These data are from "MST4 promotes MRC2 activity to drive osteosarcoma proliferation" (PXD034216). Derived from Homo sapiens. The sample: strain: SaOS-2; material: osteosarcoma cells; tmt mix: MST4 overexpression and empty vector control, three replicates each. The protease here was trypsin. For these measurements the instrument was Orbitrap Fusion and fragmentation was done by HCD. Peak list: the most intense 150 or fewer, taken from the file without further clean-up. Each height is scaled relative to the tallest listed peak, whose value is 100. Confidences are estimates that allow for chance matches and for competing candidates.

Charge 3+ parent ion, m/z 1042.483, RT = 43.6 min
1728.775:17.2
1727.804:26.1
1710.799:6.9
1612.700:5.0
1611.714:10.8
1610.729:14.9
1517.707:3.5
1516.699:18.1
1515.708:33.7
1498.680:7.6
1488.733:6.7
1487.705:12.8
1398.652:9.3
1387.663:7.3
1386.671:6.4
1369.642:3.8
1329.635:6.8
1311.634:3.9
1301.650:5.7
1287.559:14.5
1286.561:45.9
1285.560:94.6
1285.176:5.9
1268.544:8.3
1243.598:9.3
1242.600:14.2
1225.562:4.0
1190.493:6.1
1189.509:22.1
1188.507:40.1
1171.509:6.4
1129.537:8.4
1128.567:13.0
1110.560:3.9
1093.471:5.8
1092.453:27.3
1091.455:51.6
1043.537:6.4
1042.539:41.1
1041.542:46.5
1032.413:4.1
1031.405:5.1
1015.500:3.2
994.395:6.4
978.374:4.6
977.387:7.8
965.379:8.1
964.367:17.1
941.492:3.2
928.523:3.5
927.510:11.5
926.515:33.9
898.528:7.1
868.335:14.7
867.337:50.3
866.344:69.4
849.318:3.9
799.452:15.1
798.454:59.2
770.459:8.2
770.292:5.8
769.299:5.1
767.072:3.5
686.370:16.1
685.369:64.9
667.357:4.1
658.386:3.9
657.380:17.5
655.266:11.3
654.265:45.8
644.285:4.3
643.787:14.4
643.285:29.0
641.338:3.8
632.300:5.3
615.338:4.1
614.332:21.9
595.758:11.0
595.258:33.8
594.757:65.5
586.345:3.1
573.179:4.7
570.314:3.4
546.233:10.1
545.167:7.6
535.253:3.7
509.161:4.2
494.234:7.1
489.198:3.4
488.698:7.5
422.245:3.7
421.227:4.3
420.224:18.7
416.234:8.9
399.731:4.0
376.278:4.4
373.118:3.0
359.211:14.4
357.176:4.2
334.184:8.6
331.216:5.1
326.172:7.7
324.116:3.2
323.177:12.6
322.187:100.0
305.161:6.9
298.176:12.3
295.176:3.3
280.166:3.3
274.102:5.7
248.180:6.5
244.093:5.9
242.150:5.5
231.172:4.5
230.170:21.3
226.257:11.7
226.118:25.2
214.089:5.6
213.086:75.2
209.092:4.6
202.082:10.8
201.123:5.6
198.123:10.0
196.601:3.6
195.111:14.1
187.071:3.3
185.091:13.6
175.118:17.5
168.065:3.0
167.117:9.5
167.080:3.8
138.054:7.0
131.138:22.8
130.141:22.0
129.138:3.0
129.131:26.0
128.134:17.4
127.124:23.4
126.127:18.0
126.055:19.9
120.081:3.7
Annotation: 175.118 y1; 322.187 y2; 494.234 y4; 654.265 y5; 769.299 y6; 866.344 y7; 994.395 y8; 1091.455 y9; 546.233 y9²⁺; 1188.507 y10; 594.757 y10²⁺; 1285.560 y11; 643.285 y11²⁺; 1398.652 y12; 1610.729 y14; 359.211 b1; 416.234 b2; 614.332 b4; 685.369 b5; 798.454 b6; 926.515 b7; 1128.567 b9; 1242.600 b10; 1329.635 b11; 1386.671 b12; 1515.708 b13; 1727.804 b15; 305.161 y2-NH3; 849.318 y7-NH3; 977.387 y8-NH3; 488.698 y8-H2O²⁺; 1268.544 y11-NH3; 667.357 b5-H2O; 1110.560 b9-H2O; 1311.634 b11-H2O; 1369.642 b12-NH3; 1498.680 b13-NH3; 331.216 a1; 657.380 a5; 770.459 a6; 1301.650 a11; 1487.705 a13; 167.117 int PP-CO; 185.091 int PD-CO; 187.071 int GE; 195.111 int PP; 198.123 int PQ-CO; 202.082 int SN; 213.086 int PD; 226.118 int PQ; 242.150 int LQ; 244.093 int QD; 274.102 int SGE; 326.172 int PDI; 357.176 int LQD; 373.118 int PDC[Carbamidomethyl]; 420.224 int PPPQ; 535.253 int PPQPD; 545.167 int PDC[Carbamidomethyl]GD; 632.300 int PPPQPD; 120.081 imm F; 230.170 intact tag; 126.127 reporter ion; 127.124 reporter ion; 128.134 reporter ion; 129.131 reporter ion; 129.138 reporter ion; 130.141 reporter ion; 131.138 reporter ion; 214.089 int PD iso1; 231.172 intact tag iso1; 421.227 int PPPQ iso1; 489.198 y8-H2O²⁺ iso1; 595.258 y10²⁺ iso1; 595.758 y10²⁺ iso2; 615.338 b4 iso1; 643.787 y11²⁺ iso1; 644.285 y11²⁺ iso2; 655.266 y5 iso1; 658.386 a5 iso1; 686.370 b5 iso1; 799.452 b6 iso1; 927.510 b7 iso1; 1092.453 y9 iso1; 1189.509 y10 iso1; 1243.598 b10 iso1; 1286.561 y11 iso1; 1287.559 y11 iso2; 1387.663 b12 iso1
First choice: [TMT6plex]-EGPTALQDSNSGEPDIPPPQPDC[Carbamidomethyl]GDFR [secure]
Mods: a TMT 6/10/11-plex tag on the N-terminus and carbamidomethylation on C23
Elemental formula: C129[13C]4H202N35[15N]O49S
Theoretical neutral mass: 3124.4247 Da
Explained intensity: 78%
Cleavages seen: 22 of 26
Organism: Homo sapiens
Neutral mass: 3124.427 Da